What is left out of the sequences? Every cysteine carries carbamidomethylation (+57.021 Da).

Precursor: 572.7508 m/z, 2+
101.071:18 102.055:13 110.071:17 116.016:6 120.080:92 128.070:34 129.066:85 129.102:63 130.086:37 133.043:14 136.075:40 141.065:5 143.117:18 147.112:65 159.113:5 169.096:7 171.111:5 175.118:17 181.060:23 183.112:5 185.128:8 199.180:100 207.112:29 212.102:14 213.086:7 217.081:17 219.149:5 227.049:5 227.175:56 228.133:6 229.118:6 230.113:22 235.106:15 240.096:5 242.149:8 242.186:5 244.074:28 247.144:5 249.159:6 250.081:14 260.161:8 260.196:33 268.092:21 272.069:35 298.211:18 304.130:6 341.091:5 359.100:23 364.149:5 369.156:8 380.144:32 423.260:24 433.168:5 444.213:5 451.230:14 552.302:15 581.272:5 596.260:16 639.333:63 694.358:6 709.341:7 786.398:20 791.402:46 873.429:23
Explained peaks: y1 147.112; y2 260.196; y3 423.260; y4 552.302; y5 639.333; y6 786.398; y7 873.429; b2 272.069; b3 359.100; y1-18 129.102; y1-17 130.086; y2-18 242.186; b3-18 341.091; a2 244.074; int(FSE) 364.149; int(SEY) 380.144; imm. Q 101.071; imm. E 102.055; imm. F 120.080; imm. C(cam) 133.043; imm. Y 136.075
Proposed sequence: [-17.0265]-QCSFSEYLK (0.99)
Modified residues: cyclisation to pyroglutamate on the N-terminus
Chemical formula: C51H73N11O17S
Theoretical neutral mass: 1143.4907 Da
Precursor mass error: -3.2 ppm
Explained intensity: 48%
Backbone bonds with an ion: 7 of 8
Source protein: Rab proteins geranylgeranyltransferase component A 2 (CHML, P26374)
Location: 319-327
Protein's organism: Homo sapiens
Observed mass: 1143.487 Da
Order not fixed by the main ion series: Q1-C2

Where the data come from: Taxon: Homo sapiens. Conditions of this sample: run type: fraction series; strain: MHCC97H; material: cells; health: hepatocellular carcinoma; method: Q Exactive, data-dependent LC-MS/MS. Precursor fragmentation: HCD.